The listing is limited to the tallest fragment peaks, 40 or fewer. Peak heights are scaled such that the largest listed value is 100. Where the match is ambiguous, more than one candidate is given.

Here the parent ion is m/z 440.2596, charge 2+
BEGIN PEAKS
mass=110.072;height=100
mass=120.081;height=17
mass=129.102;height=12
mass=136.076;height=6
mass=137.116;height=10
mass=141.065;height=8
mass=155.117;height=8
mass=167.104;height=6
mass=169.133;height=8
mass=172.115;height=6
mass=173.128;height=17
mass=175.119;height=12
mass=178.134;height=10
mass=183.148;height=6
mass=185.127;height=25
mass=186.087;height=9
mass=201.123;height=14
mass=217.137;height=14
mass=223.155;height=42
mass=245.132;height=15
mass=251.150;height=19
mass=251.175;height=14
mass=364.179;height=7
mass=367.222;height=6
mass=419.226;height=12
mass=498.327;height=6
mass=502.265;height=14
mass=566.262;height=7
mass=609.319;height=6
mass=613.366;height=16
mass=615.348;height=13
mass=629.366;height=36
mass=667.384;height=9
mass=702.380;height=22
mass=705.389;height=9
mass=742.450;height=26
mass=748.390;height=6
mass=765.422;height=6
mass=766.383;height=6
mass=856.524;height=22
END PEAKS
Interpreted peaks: 110.07 (imm H) | 223.16 (a2) | 629.37 (y5) | 742.45 (y6) | 185.13 (y1) | 251.15 (b2) | 173.13 (internal LS-CO) | 245.13 (internal LM) | 217.14 (internal LM-CO) | 201.12 (internal LS) | 364.18 (b3-H2O) | 498.33 (y4)
Possible peptides:
1. HLMLLSR(+10), probability 0.99
Elemental formula: C32[13C]6H68N8[15N]4O9S; Theoretical neutral mass: 878.5036 Da; Bond coverage: 4 of 6; Protein match: Replication factor C subunit 1 (RFC1, P35251); Protein positions: 904-910; Taxon: Homo sapiens; Neutral mass: 878.505 Da

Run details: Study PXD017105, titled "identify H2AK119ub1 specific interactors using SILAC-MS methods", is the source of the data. organism=Homo sapiens. Protease for the digest: trypsin. Run on Q Exactive, fragmented with HCD.